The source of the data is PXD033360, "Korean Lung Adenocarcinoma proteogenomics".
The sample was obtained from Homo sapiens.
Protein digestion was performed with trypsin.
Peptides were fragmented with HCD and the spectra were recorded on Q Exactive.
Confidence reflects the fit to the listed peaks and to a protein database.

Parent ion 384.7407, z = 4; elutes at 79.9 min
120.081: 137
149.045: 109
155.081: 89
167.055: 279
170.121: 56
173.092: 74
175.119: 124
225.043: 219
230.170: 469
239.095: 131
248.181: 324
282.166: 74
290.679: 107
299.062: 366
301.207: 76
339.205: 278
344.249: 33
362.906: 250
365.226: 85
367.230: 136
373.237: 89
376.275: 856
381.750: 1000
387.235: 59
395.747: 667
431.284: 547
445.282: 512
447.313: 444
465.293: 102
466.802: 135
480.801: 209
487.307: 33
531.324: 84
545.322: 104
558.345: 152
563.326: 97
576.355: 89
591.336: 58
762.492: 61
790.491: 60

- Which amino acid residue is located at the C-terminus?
  The residue is lysine (K).

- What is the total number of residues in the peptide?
  It has 10 residues.

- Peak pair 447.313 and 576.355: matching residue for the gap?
  The step is 129.042; glutamate (E) has residue mass 129.043 and matches it.

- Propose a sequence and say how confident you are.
  [+229.1629]-RHGPLVAEAK[+229.1629]
Confidence: 98%

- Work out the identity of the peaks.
  int GP (155.081) | whole tag (230.170) | b3-NH3++ (282.166) | b3++ (290.679) | b4++ (339.205) | y1 (376.275) | b5-NH3++ (387.235) | b5++ (395.747) | b6++ (445.282) | y2 (447.313) | b7++ (480.801) | b8++ (545.322) | y3-H2O (558.345) | b3-NH3 (563.326) | y3 (576.355) | a5 (762.492) | b5 (790.491)

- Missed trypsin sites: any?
  Uncut after R1; total 1.